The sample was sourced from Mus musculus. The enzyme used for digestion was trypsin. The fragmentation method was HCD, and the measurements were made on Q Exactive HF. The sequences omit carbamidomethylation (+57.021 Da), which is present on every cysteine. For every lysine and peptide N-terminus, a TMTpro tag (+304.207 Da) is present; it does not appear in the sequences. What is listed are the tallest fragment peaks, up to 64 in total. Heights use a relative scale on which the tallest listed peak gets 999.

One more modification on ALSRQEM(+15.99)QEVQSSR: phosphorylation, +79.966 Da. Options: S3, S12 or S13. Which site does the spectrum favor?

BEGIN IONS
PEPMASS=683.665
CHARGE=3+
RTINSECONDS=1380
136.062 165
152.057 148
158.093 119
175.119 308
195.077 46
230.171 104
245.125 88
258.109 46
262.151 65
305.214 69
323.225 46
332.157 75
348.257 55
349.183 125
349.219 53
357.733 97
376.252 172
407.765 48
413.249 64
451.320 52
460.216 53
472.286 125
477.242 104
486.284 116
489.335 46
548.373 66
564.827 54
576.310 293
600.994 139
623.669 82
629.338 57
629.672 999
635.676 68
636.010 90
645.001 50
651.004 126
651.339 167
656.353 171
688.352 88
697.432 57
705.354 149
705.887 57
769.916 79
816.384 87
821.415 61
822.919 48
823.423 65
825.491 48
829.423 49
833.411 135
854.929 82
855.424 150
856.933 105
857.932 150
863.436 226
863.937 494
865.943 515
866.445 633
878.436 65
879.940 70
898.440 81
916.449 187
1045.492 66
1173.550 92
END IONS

Placement on S3 fits y5 at 576.310, y6 at 705.354 and y7 at 833.411; placement on S12 does not. Evidence: y5 at 576.310, y6 at 705.354 and y7 at 833.411. Fits S3. Does not fit S13. Site: S3. Peptide: ALS(+79.97)RQEM(+15.99)QEVQSSR.

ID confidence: 99%
Assigned peaks:
175.119 → y1
576.310 → y5
916.449 → y8-CH4SO
376.252 → b1
651.339 → parent-H3PO4+++ M+1
705.354 → y6
833.411 → y7
651.004 → parent-H3PO4+++
349.183 → y3
158.093 → y1-NH3
486.284 → b6-H3PO4++
477.242 → y4
357.733 → b4-H3PO4++
1173.550 → y10-CH4SO
688.352 → b9-H3PO4++
245.125 → y2-NH3
816.384 → y7-NH3
332.157 → y3-NH3
305.214 → intact tag
1045.492 → y9-CH4SO
262.151 → y2
348.257 → a1
460.216 → y4-NH3
489.335 → b2